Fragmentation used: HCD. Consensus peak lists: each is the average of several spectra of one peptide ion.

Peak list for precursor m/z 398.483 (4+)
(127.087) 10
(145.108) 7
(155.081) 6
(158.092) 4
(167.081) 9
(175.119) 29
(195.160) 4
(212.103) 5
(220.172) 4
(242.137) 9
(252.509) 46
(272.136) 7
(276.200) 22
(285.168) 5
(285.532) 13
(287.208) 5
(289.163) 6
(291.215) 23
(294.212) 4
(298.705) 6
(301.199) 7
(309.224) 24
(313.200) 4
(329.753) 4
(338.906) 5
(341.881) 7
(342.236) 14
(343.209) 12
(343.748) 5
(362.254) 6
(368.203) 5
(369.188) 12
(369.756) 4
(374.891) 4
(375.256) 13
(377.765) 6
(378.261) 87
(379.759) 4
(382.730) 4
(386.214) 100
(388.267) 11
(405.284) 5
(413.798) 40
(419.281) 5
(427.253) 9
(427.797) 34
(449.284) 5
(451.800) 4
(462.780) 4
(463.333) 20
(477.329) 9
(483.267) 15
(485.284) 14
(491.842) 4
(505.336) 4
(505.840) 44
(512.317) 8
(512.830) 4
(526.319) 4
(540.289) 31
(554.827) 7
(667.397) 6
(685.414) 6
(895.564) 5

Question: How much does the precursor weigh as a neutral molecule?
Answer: Taking the proton mass 1.00728 off the m/z and then multiplying by 4 gives 1589.903 Da.

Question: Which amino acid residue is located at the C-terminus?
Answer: R, that is, arginine.

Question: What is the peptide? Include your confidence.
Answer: [iTRAQ4plex]-K[iTRAQ4plex]RLS[Phospho]VVGPPNR
Chance of being right: 99%

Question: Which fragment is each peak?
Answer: y3 at 386.214; b4-H3PO4^2 at 378.261; b7-H3PO4^2 at 505.840; b5-H3PO4^2 at 427.797; y5 at 540.289; y1 at 175.119; y4 at 483.267; y3-NH3 at 369.188; internal GP-CO at 127.087; b4^2 at 427.253; b6-H3PO4^2 at 477.329; y4^2 at 242.137; y2-NH3 at 272.136; whole tag at 145.108; b7^2 at 554.827; y2 at 289.163; internal GP at 155.081; internal PN at 212.103; y3-H2O at 368.203; b3^2 at 343.748; b2^2 at 287.208; b4^3 at 285.168; y1-NH3 at 158.092; b6^2 at 526.319

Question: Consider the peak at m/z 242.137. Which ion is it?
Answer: That's y4^2 at m/z 242.137, in other words the last 4 residues (PPNR), charge 2+.

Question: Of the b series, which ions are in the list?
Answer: b2, b3, b4, b6 and b7.